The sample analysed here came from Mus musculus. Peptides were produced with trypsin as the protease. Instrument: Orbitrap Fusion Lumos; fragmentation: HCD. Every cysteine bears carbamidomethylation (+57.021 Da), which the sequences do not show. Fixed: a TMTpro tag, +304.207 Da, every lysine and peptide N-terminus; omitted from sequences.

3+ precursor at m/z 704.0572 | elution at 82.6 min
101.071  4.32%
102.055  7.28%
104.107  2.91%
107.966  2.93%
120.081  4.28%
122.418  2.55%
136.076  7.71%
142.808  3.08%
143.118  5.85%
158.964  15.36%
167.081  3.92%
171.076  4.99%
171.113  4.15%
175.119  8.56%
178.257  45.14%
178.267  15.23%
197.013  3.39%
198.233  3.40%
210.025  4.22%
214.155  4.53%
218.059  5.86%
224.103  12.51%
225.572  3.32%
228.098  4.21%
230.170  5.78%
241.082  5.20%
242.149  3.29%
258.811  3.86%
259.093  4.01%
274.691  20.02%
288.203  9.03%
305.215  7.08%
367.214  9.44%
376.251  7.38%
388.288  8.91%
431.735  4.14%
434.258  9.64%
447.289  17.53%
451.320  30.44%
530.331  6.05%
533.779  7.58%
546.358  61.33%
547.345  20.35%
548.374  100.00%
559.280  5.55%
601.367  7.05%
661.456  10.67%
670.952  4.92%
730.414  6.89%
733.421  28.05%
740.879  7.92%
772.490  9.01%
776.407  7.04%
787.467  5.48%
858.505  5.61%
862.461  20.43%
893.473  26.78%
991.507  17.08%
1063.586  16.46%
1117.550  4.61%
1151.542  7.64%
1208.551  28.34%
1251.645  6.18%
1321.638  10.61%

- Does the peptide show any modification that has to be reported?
  No, nothing to report.

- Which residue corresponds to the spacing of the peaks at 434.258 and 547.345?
  The two peaks differ by 113.087; this matches leucine or isoleucine (L/I), residue mass 113.084.

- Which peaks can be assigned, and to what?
  imm. Q 101.071, imm. E 102.055, int. GL-CO 143.118, int. GL 171.113, int. LQ-CO 214.155, int. CG 218.059, int. EE-H2O 241.082, int. LQ 242.149, int. EE 259.093, y2++ 274.691, whole tag 305.215, b1+ 434.258, y1+ 451.320, b2+ 547.345, y2+ 548.374, y3+ 661.456, b3+ 733.421, y4-NH3+ 772.490, b4+ 862.461, b5+ 991.507, b6+ 1151.542, b7+ 1208.551, b8+ 1321.638

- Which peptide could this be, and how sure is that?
  ELWEECGLQLPK
Probability: 99%
Also possible: none found
Probable co-eluting peptide: AAVPSGASTGIYEALELR, charge 3, m/z 703.72; its peaks: y1+ 175.119, y2+ 288.203, b2+ 447.289, y4+ 530.331, b3+ 546.358, y5+ 601.367, y6+ 730.414, b6+ 787.467, b7+ 858.505, y7+ 893.473, y9+ 1063.586